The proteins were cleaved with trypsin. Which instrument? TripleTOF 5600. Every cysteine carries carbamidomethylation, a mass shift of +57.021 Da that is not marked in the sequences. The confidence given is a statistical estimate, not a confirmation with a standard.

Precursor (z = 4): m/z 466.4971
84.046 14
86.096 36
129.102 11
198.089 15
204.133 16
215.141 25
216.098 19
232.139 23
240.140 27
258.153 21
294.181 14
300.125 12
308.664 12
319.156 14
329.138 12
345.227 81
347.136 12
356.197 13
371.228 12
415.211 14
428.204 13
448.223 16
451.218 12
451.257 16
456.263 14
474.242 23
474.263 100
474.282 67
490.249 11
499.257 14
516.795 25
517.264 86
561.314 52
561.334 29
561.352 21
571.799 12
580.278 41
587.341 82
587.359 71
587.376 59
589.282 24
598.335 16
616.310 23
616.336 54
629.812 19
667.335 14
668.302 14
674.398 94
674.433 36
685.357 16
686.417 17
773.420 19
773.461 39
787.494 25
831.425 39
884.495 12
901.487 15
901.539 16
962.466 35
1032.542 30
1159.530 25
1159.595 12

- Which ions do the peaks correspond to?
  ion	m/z
y4	474.263
b5	517.264
y3	345.227
y5	587.359
b6	616.336
b11-H2O^2	580.278
y7	773.461
b8	831.425
L/I immonium	86.096
b9	962.466
y9	1032.542
b11-H2O	1159.530
b11^2	589.282
y2	232.139
b12-H2O^2	629.812
int SQ	216.098
y6	686.417
y8^2	451.257
b7-H2O	685.357
int SQ-H2O	198.089
y4-H2O	456.263
E-H2O immonium	84.046
y5^2	294.181
b5-H2O	499.257
y10-H2O^2	571.799
b6^2	308.664
y8-NH3	884.495

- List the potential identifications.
  KTESAVSQMQSVIELGR (99%)